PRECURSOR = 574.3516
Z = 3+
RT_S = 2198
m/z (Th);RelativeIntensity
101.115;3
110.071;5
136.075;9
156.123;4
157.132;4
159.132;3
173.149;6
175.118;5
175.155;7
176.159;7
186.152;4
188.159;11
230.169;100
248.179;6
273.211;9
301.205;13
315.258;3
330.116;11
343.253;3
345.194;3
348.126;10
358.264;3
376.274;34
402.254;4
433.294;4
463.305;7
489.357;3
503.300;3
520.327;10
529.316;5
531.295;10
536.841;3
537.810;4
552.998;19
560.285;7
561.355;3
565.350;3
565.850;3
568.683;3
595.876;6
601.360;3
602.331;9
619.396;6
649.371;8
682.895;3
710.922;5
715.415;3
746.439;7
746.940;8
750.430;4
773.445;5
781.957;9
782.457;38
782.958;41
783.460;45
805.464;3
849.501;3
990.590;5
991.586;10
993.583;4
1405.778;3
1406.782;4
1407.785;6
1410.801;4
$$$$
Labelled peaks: 376.274 [y1]; 433.294 [y2]; 520.327 [y3]; 649.371 [y4]; 595.876 [y7 2+]; 710.922 [y9 2+]; 301.205 [b1]; 402.254 [b2]; 531.295 [b3]; 602.331 [b4]; 715.415 [b5]; 536.841 [b6 2+]; 601.360 [b7 2+]; 358.264 [y1-H2O]; 273.211 [a1]; 503.300 [a3]; 230.169 [whole tag]
Candidates: {"(tmt)-ATEAIK(tmt)ESGK(tmt)": "99%"}
Chemical formula: C67[13C]12H136N15[15N]3O23
Calculated monoisotopic mass: 1720.0339 Da
Mass error: -0.6 ppm
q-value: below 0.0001
From protein: Treacle protein (Tcof1, O08784)
Position in protein: 1174-1183
Observed mass: 1720.033 Da
Order not shown by the fragments: none

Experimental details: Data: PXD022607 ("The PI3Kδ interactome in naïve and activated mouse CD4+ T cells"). This one is from Mus musculus. The sample: material: CD4+ T cell blasts; extract: streptavidin affinity purification; mixed: p110δ-AviTag vs control pull-down, unstimulated vs TCR-stimulated. Proteins were proteolysed with trypsin. Spectra from Q Exactive Plus, fragmentation method HCD.